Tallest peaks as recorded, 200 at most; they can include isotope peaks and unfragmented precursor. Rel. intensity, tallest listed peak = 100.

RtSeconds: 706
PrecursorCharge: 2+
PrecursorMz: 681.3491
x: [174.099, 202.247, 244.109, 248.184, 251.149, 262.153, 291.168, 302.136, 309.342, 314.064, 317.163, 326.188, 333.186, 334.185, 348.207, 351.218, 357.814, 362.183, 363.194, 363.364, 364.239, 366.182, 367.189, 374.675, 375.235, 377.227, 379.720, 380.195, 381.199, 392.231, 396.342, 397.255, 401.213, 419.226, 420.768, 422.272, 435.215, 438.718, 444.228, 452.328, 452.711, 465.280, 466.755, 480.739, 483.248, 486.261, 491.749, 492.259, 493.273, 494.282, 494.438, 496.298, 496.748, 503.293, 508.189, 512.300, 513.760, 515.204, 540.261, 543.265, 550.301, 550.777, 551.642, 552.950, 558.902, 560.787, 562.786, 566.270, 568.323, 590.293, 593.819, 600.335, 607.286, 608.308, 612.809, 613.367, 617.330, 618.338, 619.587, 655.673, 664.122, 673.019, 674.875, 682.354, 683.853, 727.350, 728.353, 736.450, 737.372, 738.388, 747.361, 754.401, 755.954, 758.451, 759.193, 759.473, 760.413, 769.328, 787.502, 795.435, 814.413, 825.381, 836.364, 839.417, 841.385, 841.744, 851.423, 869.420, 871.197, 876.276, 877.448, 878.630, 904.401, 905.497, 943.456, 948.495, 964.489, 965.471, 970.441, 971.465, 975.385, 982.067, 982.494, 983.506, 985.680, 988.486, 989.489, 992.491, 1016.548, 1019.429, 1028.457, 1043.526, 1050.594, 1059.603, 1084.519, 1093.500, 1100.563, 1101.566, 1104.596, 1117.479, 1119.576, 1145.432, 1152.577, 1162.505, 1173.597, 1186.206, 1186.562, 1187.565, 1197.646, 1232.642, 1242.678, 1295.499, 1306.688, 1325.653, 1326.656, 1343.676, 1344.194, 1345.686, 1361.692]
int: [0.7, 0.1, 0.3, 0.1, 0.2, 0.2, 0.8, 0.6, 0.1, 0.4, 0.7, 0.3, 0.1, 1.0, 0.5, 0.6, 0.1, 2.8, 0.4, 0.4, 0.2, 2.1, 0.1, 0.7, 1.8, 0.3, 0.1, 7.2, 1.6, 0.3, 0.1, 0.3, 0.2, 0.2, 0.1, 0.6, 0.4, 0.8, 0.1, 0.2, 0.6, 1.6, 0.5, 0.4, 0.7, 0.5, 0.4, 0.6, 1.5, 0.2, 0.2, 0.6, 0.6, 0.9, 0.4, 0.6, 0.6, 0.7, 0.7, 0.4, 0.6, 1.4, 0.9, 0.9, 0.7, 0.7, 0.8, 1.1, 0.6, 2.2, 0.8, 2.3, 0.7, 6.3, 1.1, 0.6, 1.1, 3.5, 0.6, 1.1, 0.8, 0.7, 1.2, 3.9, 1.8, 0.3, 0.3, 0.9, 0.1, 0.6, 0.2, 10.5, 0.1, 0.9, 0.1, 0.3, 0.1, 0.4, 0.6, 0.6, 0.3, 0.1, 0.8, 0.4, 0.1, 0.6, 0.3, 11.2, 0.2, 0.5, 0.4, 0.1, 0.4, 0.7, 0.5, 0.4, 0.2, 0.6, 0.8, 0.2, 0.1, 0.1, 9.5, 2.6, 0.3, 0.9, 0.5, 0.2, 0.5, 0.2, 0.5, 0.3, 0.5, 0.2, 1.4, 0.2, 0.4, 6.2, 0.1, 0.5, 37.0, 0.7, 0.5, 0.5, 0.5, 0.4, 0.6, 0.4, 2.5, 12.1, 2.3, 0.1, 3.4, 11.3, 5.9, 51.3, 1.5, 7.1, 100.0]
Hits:
1. ELHLDHNQISR (prob. 99%)
Monoisotopic mass: 1360.6848 Da; Matched intensity: 59%; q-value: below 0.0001; From protein: Fibromodulin (FMOD, Q06828); Organism: Homo sapiens; Precursor neutral mass: 1360.684 Da
Peak assignments: y2 at 262.15 | b3-H2O at 362.18 | y3 at 375.24 | b3 at 380.20 | b3+i at 381.20 | y7²⁺ at 435.22 | a4 at 465.28 | y8-NH3²⁺ at 483.25 | y4-NH3 at 486.26 | y8²⁺ at 491.75 | b4 at 493.27 | y4 at 503.29 | b9²⁺ at 550.78 | b5-H2O at 590.29 | b5 at 608.31 | y5 at 617.33 | b6-H2O at 727.35 | b6-H2O+i at 728.35 | y6-NH3 at 737.37 | y6 at 754.40 | b7-H2O at 841.39 | y7-H2O at 851.42 | y7 at 869.42 | y8-H2O at 964.49 | y8-NH3 at 965.47 | b8-NH3 at 970.44 | y8 at 982.49 | y8+i at 983.51 | b9 at 1100.56 | y9-H2O at 1101.57 | y9 at 1119.58 | y10 at 1232.64 | precursor at 1361.69

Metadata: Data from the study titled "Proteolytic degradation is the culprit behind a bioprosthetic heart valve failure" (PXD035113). This one is from Homo sapiens. Protein digestion was performed with trypsin. Which instrument? maXis.